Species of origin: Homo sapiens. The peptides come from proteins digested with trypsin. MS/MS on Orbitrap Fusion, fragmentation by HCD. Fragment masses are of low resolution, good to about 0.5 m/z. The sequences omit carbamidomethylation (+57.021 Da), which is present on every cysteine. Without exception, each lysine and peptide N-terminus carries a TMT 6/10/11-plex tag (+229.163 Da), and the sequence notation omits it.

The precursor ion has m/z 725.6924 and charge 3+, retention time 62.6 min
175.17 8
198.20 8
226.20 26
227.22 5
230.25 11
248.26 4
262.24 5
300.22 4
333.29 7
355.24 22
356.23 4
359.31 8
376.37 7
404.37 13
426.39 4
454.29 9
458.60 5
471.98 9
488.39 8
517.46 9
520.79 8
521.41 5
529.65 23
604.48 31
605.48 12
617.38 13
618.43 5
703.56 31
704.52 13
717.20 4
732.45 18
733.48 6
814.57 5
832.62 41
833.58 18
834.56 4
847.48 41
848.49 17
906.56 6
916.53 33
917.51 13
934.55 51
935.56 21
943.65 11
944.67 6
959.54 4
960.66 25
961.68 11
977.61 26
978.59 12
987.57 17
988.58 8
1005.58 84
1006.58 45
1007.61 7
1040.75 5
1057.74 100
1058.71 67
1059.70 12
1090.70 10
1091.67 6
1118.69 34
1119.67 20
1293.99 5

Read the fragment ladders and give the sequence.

Taking the precursor at m/z 725.6924 with its charge of 3+, we get a neutral mass of 2174.055 Da.

In the y series, reading runs from the C-terminus and begins at water plus a proton (19.018):
y1 175.17: +156.15 = R
y2 262.24: +87.07 = S
y3 333.29: +71.05 = A
y4 404.37: +71.08 = A
y5 517.46: +113.09 = L/I
y6 604.48: +87.02 = S
y7 703.56: +99.08 = V
y8 832.62: +129.06 = E
y9 960.66: +128.04 = Q
y10 1057.74: +97.08 = P
Spacing between the final y ion and MH+: 1117.32 = an unread stretch

b ladder, starting at 1.007 for a proton, read from the N-terminus:
b1 359.31: +358.30 = E with the terminal +229.16
b2 488.39: +129.08 = E
b3 617.38: +128.99 = E
b4 732.45: +115.07 = D
b5 847.48: +115.03 = D
b6 934.55: +87.07 = S
b7 1005.58: +71.03 = A
b8 1118.69: +113.11 = L/I

This spectrum was matched to EEEDDSALPQEVSIAASR, which has a computed mass of 2174.054 Da. The ladders do not distinguish L from I.

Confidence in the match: 99%
Peak labels:
175.17 → y1
262.24 → y2
333.29 → y3
404.37 → y4
517.46 → y5
604.48 → y6
703.56 → y7
832.62 → y8
960.66 → y9
1057.74 → y10
529.65 → y10++
359.31 → b1
488.39 → b2
617.38 → b3
732.45 → b4
847.48 → b5
934.55 → b6
1005.58 → b7
1118.69 → b8
814.57 → y8-H2O
943.65 → y9-NH3
471.98 → y9-H2O++
1040.75 → y10-NH3
916.53 → b6-H2O
987.57 → b7-H2O
906.56 → a6
977.61 → a7
1090.70 → a8
605.48 → y6 isotope
618.43 → b3 isotope
733.48 → b4 isotope
833.58 → y8 isotope
848.49 → b5 isotope
917.51 → b6-H2O isotope
935.56 → b6 isotope
944.67 → y9-NH3 isotope
961.68 → y9 isotope
988.58 → b7-H2O isotope
1006.58 → b7 isotope
1058.71 → y10 isotope
1119.67 → b8 isotope